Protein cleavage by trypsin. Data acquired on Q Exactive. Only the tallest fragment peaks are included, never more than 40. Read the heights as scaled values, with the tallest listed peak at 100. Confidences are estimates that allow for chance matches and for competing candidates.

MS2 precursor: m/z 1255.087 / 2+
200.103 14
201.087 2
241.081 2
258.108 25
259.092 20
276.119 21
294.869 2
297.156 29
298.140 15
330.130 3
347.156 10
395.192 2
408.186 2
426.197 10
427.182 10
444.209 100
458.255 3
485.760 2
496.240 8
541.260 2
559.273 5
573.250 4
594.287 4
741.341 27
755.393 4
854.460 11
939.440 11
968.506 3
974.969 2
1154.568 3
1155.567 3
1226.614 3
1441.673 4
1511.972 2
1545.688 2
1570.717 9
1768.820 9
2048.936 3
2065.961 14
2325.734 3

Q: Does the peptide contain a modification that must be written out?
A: None.

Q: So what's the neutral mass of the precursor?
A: First m/z − 1.00728, then × 2: 2508.159 Da.

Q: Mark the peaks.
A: 276.119: y2 | 347.156: y3 | 444.209: y4 | 573.250: y5 | 741.341: y7 | 939.440: y9 | 559.273: b5 | 755.393: b7 | 854.460: b8 | 968.506: b9 | 1154.568: b11 | 1441.673: b14 | 1570.717: b15 | 1768.820: b17 | 2065.961: b20 | 258.108: y2-H2O | 259.092: y2-NH3 | 330.130: y3-NH3 | 426.197: y4-H2O | 427.182: y4-NH3 | 541.260: b5-H2O | 2048.936: b20-NH3 | 200.103: internal AQ | 201.087: internal EA | 297.156: internal PAQ | 298.140: internal PAE | 395.192: internal PAEP | 496.240: internal PTPAE | 594.287: internal PAEPAQ | 1155.567: b11 isotope

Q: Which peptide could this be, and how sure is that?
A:
1. KEAETPVVNGEASEEPTPAEPAQE (0.99)

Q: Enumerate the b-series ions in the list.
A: b5, b7, b8, b9, b11, b14, b15, b17 and b20.